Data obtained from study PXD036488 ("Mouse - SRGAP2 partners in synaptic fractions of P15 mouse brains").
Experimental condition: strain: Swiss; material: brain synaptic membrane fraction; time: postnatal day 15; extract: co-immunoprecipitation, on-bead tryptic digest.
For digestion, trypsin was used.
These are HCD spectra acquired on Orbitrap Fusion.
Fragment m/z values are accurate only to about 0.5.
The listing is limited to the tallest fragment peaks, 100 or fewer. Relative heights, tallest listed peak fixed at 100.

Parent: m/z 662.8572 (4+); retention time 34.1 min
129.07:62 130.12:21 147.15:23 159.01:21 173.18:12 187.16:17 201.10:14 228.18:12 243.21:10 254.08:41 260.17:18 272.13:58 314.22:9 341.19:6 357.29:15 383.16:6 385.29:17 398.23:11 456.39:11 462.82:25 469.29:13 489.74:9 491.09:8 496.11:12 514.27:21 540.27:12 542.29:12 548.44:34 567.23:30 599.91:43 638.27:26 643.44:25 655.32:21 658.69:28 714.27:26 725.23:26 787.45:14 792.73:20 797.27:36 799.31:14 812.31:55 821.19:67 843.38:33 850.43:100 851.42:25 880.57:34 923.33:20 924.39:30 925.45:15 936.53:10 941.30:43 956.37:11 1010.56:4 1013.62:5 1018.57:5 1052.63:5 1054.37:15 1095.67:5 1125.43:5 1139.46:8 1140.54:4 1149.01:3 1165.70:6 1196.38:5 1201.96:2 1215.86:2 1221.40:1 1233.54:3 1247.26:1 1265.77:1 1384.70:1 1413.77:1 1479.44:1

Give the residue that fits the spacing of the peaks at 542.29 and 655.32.
Gap of 113.03 observed, consistent with residue mass 113.08 for leucine or isoleucine (L/I).

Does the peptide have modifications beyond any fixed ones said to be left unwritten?
None.

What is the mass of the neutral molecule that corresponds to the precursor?
2647.400 Da, obtained as 4 × (m/z − 1.00728).

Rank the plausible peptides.
RQEQLKEDQQTVLKPQFYEIK
Match confidence: 0.99

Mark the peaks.
129.07  a(1) or y(1)-H2O
147.15  y(1)
243.21  y(2)-NH3
260.17  y(2)
272.13  b(4)²⁺
462.82  y(7)²⁺
514.27  b(8)²⁺ or a(4)
542.29  b(4)
638.27  b(5)-NH3
655.32  b(5)
658.69  precursor-H2O⁴⁺
797.27  b(19)³⁺
799.31  b(13)²⁺
924.39  y(7)
925.45  y(7) isotope
1010.56  b(8)-NH3
1052.63  y(8)
1054.37  y(17)²⁺
1165.70  y(9)
1384.70  b(11)

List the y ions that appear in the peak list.
y1, y2, y7, y8, y9 and y17.